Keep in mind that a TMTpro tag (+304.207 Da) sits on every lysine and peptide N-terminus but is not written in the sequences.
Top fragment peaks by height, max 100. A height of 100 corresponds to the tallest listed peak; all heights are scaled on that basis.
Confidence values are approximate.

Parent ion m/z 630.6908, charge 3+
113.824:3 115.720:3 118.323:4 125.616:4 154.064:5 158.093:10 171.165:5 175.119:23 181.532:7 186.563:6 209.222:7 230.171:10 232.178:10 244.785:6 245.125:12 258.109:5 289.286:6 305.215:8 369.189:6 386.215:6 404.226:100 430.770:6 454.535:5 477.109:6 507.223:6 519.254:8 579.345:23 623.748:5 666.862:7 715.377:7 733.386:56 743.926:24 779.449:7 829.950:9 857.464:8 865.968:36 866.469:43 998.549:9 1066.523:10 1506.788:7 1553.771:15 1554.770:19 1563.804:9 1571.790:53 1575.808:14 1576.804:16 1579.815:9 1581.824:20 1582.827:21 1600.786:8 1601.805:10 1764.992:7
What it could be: {"SKFADLTDAASR": "99%"}
Mods: only the fixed ones
Calculated mass: 1889.0504 Da
Error: +0.1 ppm
Bond coverage: 6 of 11
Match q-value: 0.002
From protein: Glial fibrillary acidic protein (Gfap, P03995)
Protein positions: 256-267
Observed mass: 1889.051 Da
Residues the ladder does not order: S1-K2, F3-D5, L6-T7, A10-S11
Ion assignments:
158.093  y1-NH3
175.119  y1
245.125  y2-NH3
258.109  int. DAA
305.215  intact tag
386.215  y4-H2O
404.226  y4
519.254  y5
579.345  b5^2
715.377  y7-H2O
733.386  y7
743.926  b8^2
779.449  b9^2
1066.523  y10

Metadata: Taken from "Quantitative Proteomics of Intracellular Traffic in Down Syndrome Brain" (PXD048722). The specimen is from Mus musculus. Conditions of this sample: strain: Ts65Dn x B6C3F1 offspring; material: cerebral cortex synaptic fraction; extract: Triton-insoluble synaptic fraction. Proteins were subjected to digestion with trypsin. What were the spectra measured on? Orbitrap Fusion.